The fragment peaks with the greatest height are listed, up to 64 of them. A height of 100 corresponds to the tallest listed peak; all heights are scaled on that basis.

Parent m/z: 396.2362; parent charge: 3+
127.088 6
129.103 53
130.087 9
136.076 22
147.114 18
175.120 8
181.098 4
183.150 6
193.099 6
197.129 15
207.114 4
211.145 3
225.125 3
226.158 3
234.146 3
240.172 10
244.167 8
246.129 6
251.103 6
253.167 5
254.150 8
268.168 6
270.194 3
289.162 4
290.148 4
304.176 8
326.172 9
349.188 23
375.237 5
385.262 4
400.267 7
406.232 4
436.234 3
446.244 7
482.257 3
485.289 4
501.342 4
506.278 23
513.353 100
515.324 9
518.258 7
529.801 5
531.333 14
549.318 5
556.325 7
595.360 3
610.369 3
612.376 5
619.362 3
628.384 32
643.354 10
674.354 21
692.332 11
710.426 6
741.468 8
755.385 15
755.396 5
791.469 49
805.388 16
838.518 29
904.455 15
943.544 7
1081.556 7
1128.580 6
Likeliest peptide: [Carbamidomethyl]-YKPLDLRPK
Assignment confidence: 50%
Lower-ranked matches: YK[Carbamidomethyl]PLDLRPK (prob. 20%); none of these (prob. 30%)
Localization is not certain.
Fragment matches, assuming the first:
* 129.103 = y1-H2O
* 130.087 = y1-NH3
* 136.076 = imm Y
* 147.114 = y1
* 183.150 = internal PL-CO
* 193.099 = a1
* 211.145 = internal PL
* 226.158 = y2-H2O
* 244.167 = y2
* 270.194 = internal LR
* 326.172 = internal PLD
* 349.188 = b2
* 400.267 = y3
* 446.244 = b3
* 513.353 = y4
* 595.360 = internal PLDLR
* 610.369 = y5-H2O
* 628.384 = y5
* 674.354 = b5
* 741.468 = y6
* 838.518 = y7
* 943.544 = b7

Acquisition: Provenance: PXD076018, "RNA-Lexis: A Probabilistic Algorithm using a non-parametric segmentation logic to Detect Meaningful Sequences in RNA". Biological source: Homo sapiens. RNA pull-down; on-bead reduction (DTT), alkylation (iodoacetamide) in urea, trypsin digestion overnight; Evosep One 30 samples/day (44 min) on 15 cm C18 column; Orbitrap Exploris 480, positive mode, top-20 HCD data-dependent acquisition. Digestion was done with trypsin. Spectra were acquired on Orbitrap Exploris 480. Note that fragments of known charge are reported as if singly charged.